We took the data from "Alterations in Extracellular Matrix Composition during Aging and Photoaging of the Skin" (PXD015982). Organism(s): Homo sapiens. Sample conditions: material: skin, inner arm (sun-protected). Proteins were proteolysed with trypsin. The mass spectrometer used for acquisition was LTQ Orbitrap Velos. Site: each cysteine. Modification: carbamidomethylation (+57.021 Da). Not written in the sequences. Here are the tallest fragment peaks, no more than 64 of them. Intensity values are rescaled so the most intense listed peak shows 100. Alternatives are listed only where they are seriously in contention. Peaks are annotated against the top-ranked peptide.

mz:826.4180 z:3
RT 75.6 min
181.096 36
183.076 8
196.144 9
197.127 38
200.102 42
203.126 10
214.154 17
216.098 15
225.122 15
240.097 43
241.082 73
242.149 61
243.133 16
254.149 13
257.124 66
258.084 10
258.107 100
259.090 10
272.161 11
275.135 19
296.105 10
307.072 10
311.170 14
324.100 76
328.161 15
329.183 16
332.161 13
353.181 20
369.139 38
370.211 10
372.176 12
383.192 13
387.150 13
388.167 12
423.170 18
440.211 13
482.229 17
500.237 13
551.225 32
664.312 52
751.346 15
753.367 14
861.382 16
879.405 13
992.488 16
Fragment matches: internal ISA-H2O at 254.15, y2-H2O at 257.12, y2-NH3 at 258.11, internal ISA at 272.16, y2 at 275.14, a2 at 296.11, internal QLS-H2O at 311.17, b2 at 324.10, internal QAQ at 328.16, internal QLS at 329.18, internal EEQ-H2O at 369.14, y3-H2O at 370.21, internal LEE at 372.18, internal EEQ at 387.15, internal CVQ at 388.17, b3 at 423.17, internal LEEQ at 500.24, b4 at 551.23, b5 at 664.31, b6 at 751.35, b7 at 879.41, b8 at 992.49
Shortlist:
1) YCVQLSQIQAQISALEEQLQQ (90%)
Modified residues: only the fixed ones; Chemical formula: C106H173N29O37S; Calculated mass: 2476.2268 Da; Mass error: +2.2 ppm; Precursor neutral mass: 2476.232 Da; Termini: one end was not made by the enzyme